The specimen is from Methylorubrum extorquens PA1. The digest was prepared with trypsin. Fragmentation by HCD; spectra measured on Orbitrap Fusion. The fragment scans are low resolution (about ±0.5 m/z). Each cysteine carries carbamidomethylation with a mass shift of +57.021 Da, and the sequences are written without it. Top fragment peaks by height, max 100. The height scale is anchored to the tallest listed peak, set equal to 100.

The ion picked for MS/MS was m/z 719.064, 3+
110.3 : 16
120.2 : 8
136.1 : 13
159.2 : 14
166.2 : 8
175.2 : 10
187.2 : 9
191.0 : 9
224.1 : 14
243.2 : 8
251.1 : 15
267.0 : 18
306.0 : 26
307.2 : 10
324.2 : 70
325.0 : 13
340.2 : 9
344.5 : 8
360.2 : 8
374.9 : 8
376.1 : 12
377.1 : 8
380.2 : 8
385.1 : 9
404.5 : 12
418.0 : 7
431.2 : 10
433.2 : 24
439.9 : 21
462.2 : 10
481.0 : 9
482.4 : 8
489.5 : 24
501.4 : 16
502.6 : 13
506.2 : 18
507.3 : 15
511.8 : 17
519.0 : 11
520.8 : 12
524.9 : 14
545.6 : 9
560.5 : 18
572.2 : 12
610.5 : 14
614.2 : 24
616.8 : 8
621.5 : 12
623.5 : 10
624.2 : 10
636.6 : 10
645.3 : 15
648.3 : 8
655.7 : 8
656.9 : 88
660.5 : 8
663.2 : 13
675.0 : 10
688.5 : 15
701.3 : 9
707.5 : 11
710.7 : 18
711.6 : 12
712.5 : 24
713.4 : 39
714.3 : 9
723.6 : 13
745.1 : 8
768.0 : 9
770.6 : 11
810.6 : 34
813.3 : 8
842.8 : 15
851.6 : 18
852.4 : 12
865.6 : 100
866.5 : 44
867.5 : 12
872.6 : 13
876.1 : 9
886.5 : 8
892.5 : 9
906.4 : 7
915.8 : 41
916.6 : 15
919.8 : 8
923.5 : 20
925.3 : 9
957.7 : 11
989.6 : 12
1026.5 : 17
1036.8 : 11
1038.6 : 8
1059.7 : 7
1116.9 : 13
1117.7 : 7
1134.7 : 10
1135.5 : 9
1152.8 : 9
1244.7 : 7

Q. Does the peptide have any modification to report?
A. Nope.

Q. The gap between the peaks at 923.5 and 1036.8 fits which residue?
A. The separation is 113.3, consistent with leucine or isoleucine (L/I) at residue mass 113.1.

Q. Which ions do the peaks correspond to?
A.
mz,ion
610.5,y6
810.6,y8 +VT
923.5,y9 +L
1036.8,y10 +I
519.0,y10^2+
675.0,y14^2+
404.5,b7^2+
439.9,b8^2+ +A
489.5,b9^2+ +V
524.9,b10^2+ +A
560.5,b11^2+ +A
482.4,b4-NH3
713.4,parent-H2O^3+
136.1,imm Y

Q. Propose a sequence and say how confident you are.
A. QKIEPNPAVAAILVTEGGGYK
Certainty: confident

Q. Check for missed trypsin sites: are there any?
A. 1 left uncut: after K2.